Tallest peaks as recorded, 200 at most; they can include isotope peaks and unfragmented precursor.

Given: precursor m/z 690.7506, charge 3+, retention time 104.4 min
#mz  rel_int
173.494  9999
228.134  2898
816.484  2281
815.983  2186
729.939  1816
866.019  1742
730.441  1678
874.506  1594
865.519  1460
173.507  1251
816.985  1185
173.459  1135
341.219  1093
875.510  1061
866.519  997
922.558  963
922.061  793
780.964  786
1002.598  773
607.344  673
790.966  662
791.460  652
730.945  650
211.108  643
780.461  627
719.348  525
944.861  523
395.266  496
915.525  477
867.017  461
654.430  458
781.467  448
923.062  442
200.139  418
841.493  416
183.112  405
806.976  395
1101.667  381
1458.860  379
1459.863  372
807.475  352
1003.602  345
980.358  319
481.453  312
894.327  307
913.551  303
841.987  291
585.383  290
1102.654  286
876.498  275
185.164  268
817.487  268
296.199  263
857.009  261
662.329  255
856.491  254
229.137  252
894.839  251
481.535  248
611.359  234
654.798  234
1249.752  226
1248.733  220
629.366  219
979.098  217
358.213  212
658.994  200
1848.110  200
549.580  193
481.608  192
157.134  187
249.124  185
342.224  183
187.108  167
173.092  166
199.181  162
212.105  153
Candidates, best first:
* LNLVATPLFVKPGIPYSIK (confident)
Modifications: none | Molecular formula: C101H164N22O24 | Monoisotopic mass: 2069.2289 Da | Precursor mass error: +0.5 ppm | Explained intensity: 58% | Bonds covered: 10 of 18 | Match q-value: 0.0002 | Residues the ladder does not order: L1-N2, P7-L8, P12-I14, P15-K19
Fragment ions:
| m/z | ion |
|---|---|
| 228.134 | b2 |
| 816.484 | y15^2+ 13C |
| 815.983 | y15^2+ |
| 729.939 | y13^2+ |
| 866.019 | y16^2+ 13C |
| 730.441 | y13^2+ 13C |
| 874.506 | y8 |
| 865.519 | y16^2+ |
| 816.985 | y15^2+ 13C2 |
| 341.219 | b3 |
| 875.510 | y8 13C |
| 866.519 | y16^2+ 13C2 |
| 922.558 | y17^2+ 13C |
| 922.061 | y17^2+ |
| 780.964 | y14^2+ 13C |
| 1002.598 | y9 |
| 607.344 | y5 |
| 730.945 | y13^2+ 13C2 |
| 211.108 | b2-17 |
| 780.461 | y14^2+ |
| 867.017 | y16^2+ 13C3 |
| 781.467 | y14^2+ 13C2 |
| 923.062 | y17^2+ 13C2 |
| 200.139 | a2 |
| 806.976 | y15-18^2+ |
| 1101.667 | y10 |
| 1458.860 | y13 |
| 1459.863 | y13 13C |
| 807.475 | y15-18^2+ 13C |
| 1003.602 | y9 13C |
| 913.551 | y17-17^2+ |
| 817.487 | y15^2+ 13C3 |
| 857.009 | y16-17^2+ |
| 856.491 | y8-18 |
| 229.137 | b2 13C |
| 1248.733 | y11 |
| 358.213 | internal-PLF |
| 342.224 | b3 13C |
| 173.092 | internal-AT |

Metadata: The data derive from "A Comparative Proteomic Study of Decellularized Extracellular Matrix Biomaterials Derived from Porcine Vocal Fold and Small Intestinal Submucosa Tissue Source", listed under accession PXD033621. Organism: Sus scrofa. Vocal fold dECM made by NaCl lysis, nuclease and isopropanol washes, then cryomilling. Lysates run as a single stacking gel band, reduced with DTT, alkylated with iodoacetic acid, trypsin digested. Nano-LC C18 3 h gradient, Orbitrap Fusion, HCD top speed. Sample conditions: material: small intestinal submucosa; treatment: decellularized (commercial). The protease used was trypsin. Which instrument? Orbitrap Fusion.